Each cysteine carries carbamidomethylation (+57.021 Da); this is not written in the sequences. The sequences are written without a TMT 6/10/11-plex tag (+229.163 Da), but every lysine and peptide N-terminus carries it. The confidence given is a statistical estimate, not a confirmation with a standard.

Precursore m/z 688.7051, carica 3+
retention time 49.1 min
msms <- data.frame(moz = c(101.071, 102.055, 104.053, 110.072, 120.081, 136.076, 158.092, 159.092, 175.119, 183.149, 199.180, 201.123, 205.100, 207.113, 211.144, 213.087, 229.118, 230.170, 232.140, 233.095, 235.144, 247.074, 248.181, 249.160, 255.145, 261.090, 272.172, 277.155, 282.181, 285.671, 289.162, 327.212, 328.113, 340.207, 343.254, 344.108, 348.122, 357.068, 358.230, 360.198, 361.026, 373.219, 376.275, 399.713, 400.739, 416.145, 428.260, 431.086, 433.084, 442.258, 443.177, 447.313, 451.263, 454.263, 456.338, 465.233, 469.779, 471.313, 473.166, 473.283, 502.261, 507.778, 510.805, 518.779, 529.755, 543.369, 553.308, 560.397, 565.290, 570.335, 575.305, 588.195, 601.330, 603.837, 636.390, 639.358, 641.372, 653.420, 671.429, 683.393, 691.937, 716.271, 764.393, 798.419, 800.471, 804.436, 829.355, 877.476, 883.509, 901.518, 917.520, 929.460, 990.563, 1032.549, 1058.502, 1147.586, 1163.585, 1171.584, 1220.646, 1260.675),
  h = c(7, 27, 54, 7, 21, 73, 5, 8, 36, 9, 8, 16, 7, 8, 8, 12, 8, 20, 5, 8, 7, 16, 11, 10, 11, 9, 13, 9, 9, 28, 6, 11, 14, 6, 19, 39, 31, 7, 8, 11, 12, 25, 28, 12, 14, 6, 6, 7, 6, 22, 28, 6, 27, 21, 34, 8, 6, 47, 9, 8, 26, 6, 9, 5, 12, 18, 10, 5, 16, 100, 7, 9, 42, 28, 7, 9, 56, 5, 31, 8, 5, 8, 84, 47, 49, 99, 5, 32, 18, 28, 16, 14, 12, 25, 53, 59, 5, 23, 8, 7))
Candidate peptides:
1. IISQETMDIYAPLANR [99%]
Monoisotopic mass: 2063.0924 Da
Backbone bonds with an ion: 14 of 15
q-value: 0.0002
Protein: Bifunctional (P)ppGpp synthetase/guanosine-3',5'-bis(Diphosphate) 3'-pyrophosphohydrolase (DQK91_13340, A0A6P1ZEZ1)
Position in protein: 157-172
Species: Oceanidesulfovibrio marinus
Neutral mass: 2063.093 Da
Ions assigned: Imm-Q = 101.071, Imm-E = 102.055, Imm-M = 104.053, Imm-Y = 136.076, y1-NH3 = 158.092, y1 = 175.119, PL-CO internal = 183.149, IS internal = 201.123, TM-CO internal = 205.100, PL internal = 211.144, DI internal = 229.118, tag ion = 230.170, TM internal = 233.095, MD internal = 247.074, y5-NH3++ = 277.155, APL internal = 282.181, y5++ = 285.671, y2 = 289.162, b1 = 343.254, TMD internal = 348.122, y3 = 360.198, b2 = 456.338, y4 = 473.283, b3 = 543.369, y5-NH3 = 553.308, y5 = 570.335, y6 = 641.372, b4-H2O = 653.420, b4 = 671.429, b5 = 800.471, y7 = 804.436, b6-H2O = 883.509, b6 = 901.518, y8 = 917.520, p++ = 1032.549, b8 = 1147.586, y10 = 1163.585, b9 = 1260.675

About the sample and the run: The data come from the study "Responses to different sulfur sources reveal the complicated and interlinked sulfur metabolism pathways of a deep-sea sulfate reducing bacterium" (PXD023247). The biological source of the sample is Oceanidesulfovibrio marinus. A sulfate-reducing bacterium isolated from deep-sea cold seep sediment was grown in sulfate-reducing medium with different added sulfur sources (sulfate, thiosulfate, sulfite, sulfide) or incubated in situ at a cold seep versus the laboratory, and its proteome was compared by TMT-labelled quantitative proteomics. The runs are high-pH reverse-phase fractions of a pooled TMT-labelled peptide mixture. Experimental condition: run type: fraction series; strain: CS1; material: cells. The proteins were cleaved with trypsin. MS2 spectra: HCD, acquired on Q Exactive Plus.